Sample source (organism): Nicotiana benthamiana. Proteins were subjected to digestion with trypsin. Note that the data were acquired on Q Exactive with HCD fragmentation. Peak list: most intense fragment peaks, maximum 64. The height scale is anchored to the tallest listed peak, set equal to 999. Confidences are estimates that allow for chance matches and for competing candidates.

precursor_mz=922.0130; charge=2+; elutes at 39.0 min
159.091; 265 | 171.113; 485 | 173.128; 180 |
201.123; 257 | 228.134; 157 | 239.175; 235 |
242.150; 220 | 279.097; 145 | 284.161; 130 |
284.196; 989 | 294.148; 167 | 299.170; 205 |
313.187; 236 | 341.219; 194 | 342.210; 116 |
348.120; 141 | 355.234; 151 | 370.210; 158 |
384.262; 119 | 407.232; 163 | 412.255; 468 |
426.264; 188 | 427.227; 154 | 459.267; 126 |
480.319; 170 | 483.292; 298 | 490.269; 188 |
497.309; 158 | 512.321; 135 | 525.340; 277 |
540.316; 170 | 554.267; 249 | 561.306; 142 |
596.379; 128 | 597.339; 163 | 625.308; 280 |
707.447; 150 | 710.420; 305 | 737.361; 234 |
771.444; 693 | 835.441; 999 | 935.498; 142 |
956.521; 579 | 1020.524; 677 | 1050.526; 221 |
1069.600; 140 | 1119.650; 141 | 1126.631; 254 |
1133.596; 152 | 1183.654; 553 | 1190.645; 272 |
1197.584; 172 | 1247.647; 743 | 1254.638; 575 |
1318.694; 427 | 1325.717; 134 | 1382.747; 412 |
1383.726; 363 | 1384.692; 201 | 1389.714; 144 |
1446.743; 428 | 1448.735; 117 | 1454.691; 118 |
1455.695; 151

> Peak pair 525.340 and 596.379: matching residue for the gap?
The gap equals 71.039 and corresponds to alanine (A), which has a residue mass of 71.037.

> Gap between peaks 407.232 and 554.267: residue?
They sit 147.035 apart, and that matches methionine (M) with oxidation (residue mass 147.035).

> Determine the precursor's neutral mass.
1842.011 Da, calculated as (m/z − 1.00728) × 2.

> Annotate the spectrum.
- y2, 294.148
- y3, 407.232
- y4, 554.267
- y5, 625.308
- y7, 835.441
- y9, 1020.524
- y10, 1133.596
- y12, 1247.647
- y13, 1318.694
- y14, 1389.714
- y15, 1446.743
- b2, 171.113
- b3, 284.196
- b6, 525.340
- b7, 596.379
- b9, 710.420
- y4-CH4SO, 490.269
- y5-CH4SO, 561.306
- y7-CH4SO, 771.444
- y9-CH4SO, 956.521
- y10-CH4SO, 1069.600
- y11-CH4SO, 1126.631
- y12-CH4SO, 1183.654
- y14-CH4SO, 1325.717
- y15-CH4SO, 1382.747
- int GGI, 228.134
- int LGA, 242.150
- int IGQ, 299.170
- int LGAA, 313.187
- int AILG, 355.234

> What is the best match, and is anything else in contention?
  VAILGAAGGIGQPLAM[Oxidation]LM[Oxidation]K (0.99)

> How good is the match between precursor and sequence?
We calculate m/z 922.0126, so the error is +0.4 ppm.

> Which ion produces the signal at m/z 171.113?
What appears at m/z 171.113 is b2, namely the first 2 residues (VA), charge 1+.